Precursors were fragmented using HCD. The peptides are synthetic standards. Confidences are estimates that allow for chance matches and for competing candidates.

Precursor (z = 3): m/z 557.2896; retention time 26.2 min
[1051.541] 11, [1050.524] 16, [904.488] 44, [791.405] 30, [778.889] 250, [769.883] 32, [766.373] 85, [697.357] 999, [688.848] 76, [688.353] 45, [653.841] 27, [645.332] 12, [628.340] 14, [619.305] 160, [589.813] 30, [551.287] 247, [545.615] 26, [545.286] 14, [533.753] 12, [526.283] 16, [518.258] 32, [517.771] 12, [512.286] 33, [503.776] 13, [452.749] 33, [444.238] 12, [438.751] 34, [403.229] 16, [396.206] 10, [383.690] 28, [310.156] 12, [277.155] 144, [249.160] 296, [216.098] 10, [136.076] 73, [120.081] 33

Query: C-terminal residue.
The residue is lysine (K).

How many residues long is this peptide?
14 amino acid residues.

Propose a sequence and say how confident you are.
LYSQKGNLFTDQQK, 99%

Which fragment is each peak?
[(120.081, "imm(F)"), (136.076, "imm(Y)"), (216.098, "int(SQ)"), (249.160, "a2"), (277.155, "b2"), (310.156, "y5^2"), (383.690, "y6^2"), (396.206, "b7^2"), (403.229, "y3"), (444.238, "b8-NH3^2"), (452.749, "b8^2"), (517.771, "b9-NH3^2"), (518.258, "y4"), (526.283, "b9^2"), (551.287, "prec-H2O^3"), (589.813, "y10^2"), (619.305, "y5"), (645.332, "y11-NH3^2"), (653.841, "y11^2"), (688.353, "y12-H2O^2"), (688.848, "y12-NH3^2"), (697.357, "y12^2"), (766.373, "y6"), (769.883, "y13-H2O^2"), (778.889, "y13^2"), (791.405, "b7"), (904.488, "b8"), (1050.524, "y9")]

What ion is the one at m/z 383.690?
You are looking at y6^2 at m/z 383.690, which corresponds to the last 6 residues (FTDQQK), charge 2+.

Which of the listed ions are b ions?
b2, b7, b8 and b9.

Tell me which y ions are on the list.
y3, y4, y5, y6, y9, y10, y11, y12 and y13.

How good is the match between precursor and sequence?
Since the calculated m/z is 557.2897, the error works out to -0.1 ppm.